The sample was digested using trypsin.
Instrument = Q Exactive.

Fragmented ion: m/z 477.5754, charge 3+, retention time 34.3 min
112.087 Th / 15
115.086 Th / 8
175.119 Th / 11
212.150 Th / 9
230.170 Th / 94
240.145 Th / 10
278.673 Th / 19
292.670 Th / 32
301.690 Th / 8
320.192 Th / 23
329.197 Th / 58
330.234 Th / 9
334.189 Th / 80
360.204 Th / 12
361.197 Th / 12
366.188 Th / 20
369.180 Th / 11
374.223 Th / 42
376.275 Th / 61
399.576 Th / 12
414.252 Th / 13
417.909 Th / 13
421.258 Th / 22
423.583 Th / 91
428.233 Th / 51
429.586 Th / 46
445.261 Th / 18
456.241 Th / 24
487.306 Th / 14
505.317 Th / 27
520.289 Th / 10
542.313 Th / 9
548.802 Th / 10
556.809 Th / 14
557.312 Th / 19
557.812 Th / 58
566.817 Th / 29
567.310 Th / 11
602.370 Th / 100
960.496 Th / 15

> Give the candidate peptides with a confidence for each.
1) [TMT6plex]-M[Oxidation]DRT[Phospho]PEK[TMT6plex] | 99%

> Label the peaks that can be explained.
y3+	602.37
intact tag	230.17
y1+	376.28
b2-CH4SO+	428.23
y2+	505.32
prec-CH4SO+++	456.24
y5-H3PO4++	421.26
b4-H3PO4++	366.19
immonium R-NH3	112.09
y2-H2O+	487.31
y3++	301.69

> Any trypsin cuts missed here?
1 skipped, after R3.